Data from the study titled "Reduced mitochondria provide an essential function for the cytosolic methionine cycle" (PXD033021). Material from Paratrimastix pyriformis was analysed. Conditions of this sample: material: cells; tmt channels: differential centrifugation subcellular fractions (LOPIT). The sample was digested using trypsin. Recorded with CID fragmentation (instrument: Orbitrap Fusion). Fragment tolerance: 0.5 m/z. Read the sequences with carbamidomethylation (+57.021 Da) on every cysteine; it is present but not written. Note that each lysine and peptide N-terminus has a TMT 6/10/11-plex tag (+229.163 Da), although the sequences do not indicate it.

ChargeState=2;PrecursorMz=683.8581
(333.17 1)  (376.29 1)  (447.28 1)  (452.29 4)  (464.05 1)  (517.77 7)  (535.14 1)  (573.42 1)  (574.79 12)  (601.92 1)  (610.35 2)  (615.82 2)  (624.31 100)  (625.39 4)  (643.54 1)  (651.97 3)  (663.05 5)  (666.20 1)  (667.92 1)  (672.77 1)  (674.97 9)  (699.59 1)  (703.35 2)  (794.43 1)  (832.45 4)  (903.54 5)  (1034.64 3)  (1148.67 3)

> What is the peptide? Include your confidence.
TSATLEAMNVT - confident, 99%

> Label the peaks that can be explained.
333.17,y3
674.97,p-H2O^2+
832.45,b6
903.54,b7
1034.64,b8
1148.67,b9

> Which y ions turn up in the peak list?
y3.

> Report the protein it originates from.
Vacuolar protein sorting-associated protein 35 (PAPYR_12477, A0ABQ8U1U7), residues 388 to 398.